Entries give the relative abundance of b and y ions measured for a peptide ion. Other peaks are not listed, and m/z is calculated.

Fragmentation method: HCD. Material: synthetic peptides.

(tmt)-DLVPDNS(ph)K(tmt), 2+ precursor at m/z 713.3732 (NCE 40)
345.1971 790 "b1"
376.2757 280 "y1"
458.2812 1000 "b2"
557.3496 730 "b3"
654.4024 10 "b4"
769.4293 120 "b5"
869.3967 20 "y5"
883.4723 20 "b6"

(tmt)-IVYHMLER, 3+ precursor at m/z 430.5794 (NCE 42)
175.1190 470 "y1"
304.1616 70 "y2"
343.1761 50 "y5^2"
343.2543 1000 "b1"
371.7261 20 "b4^2"
417.2456 220 "y3"
442.3227 860 "b2"
548.2861 320 "y4"
605.3860 250 "b3"
685.3450 50 "y5"
848.4083 20 "y6"

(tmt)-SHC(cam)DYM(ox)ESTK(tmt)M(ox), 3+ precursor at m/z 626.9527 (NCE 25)
166.0532 106 "y1"
262.1592 11 "y2^2"
307.6495 43 "b3^2"
312.6830 43 "y3^2"
356.1991 96 "y4^2"
365.1630 341 "b4^2"
420.7204 53 "y5^2"
446.6947 457 "b5^2"
454.2611 106 "b2"
494.2381 149 "y6^2"
520.2124 1000 "b6^2"
523.3112 341 "y2"
575.7697 106 "y7^2"
584.7336 1000 "b7^2"
624.3588 383 "y3"
628.2497 415 "b8^2"
633.2832 11 "y8^2"
678.7735 96 "b9^2"
711.3909 542 "y4"
713.2985 43 "y9^2"
729.3187 213 "b4"
840.4334 447 "y5"
857.4025 138 "b10^2"
892.3821 213 "b5"
987.4688 128 "y6"
1039.4175 96 "b6"
1150.5321 43 "y7"
1168.4601 74 "b7"
1255.4921 21 "b8"
1265.5591 11 "y8"

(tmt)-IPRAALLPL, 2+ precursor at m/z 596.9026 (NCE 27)
229.1547 40 "y2"
343.2543 10 "b1"
482.8289 20 "b7^2"
596.4081 60 "b3"
597.3970 1000 "y6"
964.6505 20 "b7"

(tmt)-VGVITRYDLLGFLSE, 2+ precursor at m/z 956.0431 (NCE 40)
148.0604 120 "y1"
235.0925 330 "y2"
329.2386 300 "b1"
348.1765 40 "y3"
386.2601 250 "b2"
485.3285 360 "b3"
509.8160 30 "b7^2"
567.3295 1000 "b8^2"
598.4125 310 "b4"
623.8715 140 "b9^2"
680.4135 150 "b10^2"
699.4603 110 "b5"
708.9243 500 "b11^2"
782.4584 230 "b12^2"
839.0005 70 "b13^2"
855.5613 30 "b6"
882.5165 30 "b14^2"
1018.6247 10 "b7"
1133.6516 140 "b8"
1246.7357 30 "b9"
1313.6736 30 "y11"
1359.8197 20 "b10"
1416.8412 50 "b11"
1426.7577 30 "y12"
1563.9097 10 "b12"
1582.8475 50 "y14"

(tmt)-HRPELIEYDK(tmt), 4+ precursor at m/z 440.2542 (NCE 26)
246.1550 40 "y2^2"
327.6866 40 "y3^2"
375.2164 80 "b4^2"
376.2757 420 "y1"
431.7585 250 "b5^2"
488.3005 410 "b6^2"
491.3027 420 "y2"
552.8218 1000 "b7^2"
634.3535 130 "b8^2"
654.3660 110 "y3"
862.5096 10 "b5"

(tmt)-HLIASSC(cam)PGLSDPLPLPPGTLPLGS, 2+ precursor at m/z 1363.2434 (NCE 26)
373.2082 100 "y4"
480.3132 10 "b2"
486.2922 40 "y5"
593.3973 20 "b3"
664.4344 20 "b4"
741.4141 60 "y8"
751.4664 10 "b5"
838.4669 1000 "y9"
887.9716 20 "b15^2"
993.0400 40 "b17^2"
998.5291 50 "b7"
1048.6038 160 "y11"
1120.6010 40 "b20^2"
1177.1429 110 "b21^2"
1258.7406 70 "y13"
1265.6874 30 "b10"
1282.2114 30 "b23^2"
1310.7222 20 "b24^2"
1352.7194 30 "b11"
1467.7463 110 "b12"
1677.8832 80 "b14"
1888.0200 120 "b16"

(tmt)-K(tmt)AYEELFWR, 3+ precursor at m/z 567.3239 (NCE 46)
175.1190 1000 "y1"
294.2177 180 "b1^2"
329.7362 210 "b2^2"
361.1983 180 "y2"
411.2679 310 "b3^2"
475.7892 840 "b4^2"
508.2667 160 "y3"
540.3105 960 "b5^2"
587.4281 110 "b1"
596.8525 120 "b6^2"
621.3508 280 "y4"
658.4652 40 "b2"
750.3933 210 "y5"
821.5286 50 "b3"
879.4359 90 "y6"
950.5712 120 "b4"
1042.4993 70 "y7"
1079.6138 130 "b5"
1113.5364 140 "y8"

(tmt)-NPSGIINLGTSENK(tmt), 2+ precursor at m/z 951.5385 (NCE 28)
344.2131 1000 "b1"
376.2757 170 "y1"
441.2659 50 "b2"
490.3187 230 "y2"
528.2979 120 "b3"
585.3194 110 "b4"
619.3613 60 "y3"
698.4034 270 "b5"
706.3933 100 "y4"
779.9355 380 "y13^2"
807.4410 100 "y5"
811.4875 290 "b6"
864.4624 430 "y6"
925.5305 180 "b7"
977.5465 150 "y7"
1038.6145 200 "b8"
1091.5895 300 "y8"
1095.6360 50 "b9"
1196.6836 40 "b10"
1204.6735 260 "y9"
1317.7576 40 "y10"
1374.7791 70 "y11"
1412.7583 70 "b12"
1526.8011 40 "b13"
1558.8638 310 "y13"

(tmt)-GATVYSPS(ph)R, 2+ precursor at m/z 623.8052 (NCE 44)
175.1190 570 "y1"
287.1917 230 "b1"
358.2288 240 "b2"
459.2765 760 "b3"
558.3448 1000 "b4"
721.4082 480 "b5"
808.4402 220 "b6"

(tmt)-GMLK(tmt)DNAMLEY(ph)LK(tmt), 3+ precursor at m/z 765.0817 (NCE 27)
287.1917 10 "b1"
376.2757 160 "y1"
418.2321 20 "b2"
444.7907 80 "b4^2"
487.7617 50 "y5^2"
489.3598 90 "y2"
502.3042 1000 "b5^2"
531.3162 30 "b3"
559.3256 140 "b6^2"
594.8442 290 "b7^2"
660.3644 610 "b8^2"
716.9064 790 "b9^2"
781.4277 310 "b10^2"
861.4321 100 "y4"
902.9426 100 "b11^2"
959.4846 90 "b12^2"
974.5161 110 "y5"
1004.0267 30 "y12^2"
1105.5566 50 "y6"
1290.6366 120 "y8"
1405.6636 20 "y9"

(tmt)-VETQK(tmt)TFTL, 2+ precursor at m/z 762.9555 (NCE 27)
233.1496 30 "y2"
329.2386 290 "b1"
458.2812 240 "b2"
522.8263 280 "b5^2"
559.3289 70 "b3"
573.3502 370 "b6^2"
646.8843 840 "b7^2"
687.3875 70 "b4"
697.4082 1000 "b8^2"
838.5236 90 "y5"
966.5822 50 "y6"
1067.6299 160 "y7"
1196.6724 230 "y8"

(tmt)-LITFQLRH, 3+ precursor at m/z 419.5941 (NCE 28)
156.0768 270 "y1"
213.1346 30 "y3^2"
277.1639 30 "y4^2"
312.1779 100 "y2"
343.2543 390 "b1"
350.6981 90 "y5^2"
401.2219 30 "y6^2"
425.2619 540 "y3"
456.3383 760 "b2"
551.3527 250 "b7^2"
553.3205 780 "y4"
557.3860 1000 "b3"
700.3889 330 "y5"
704.4544 200 "b4"
801.4366 80 "y6"
832.5130 70 "b5"
945.5970 20 "b6"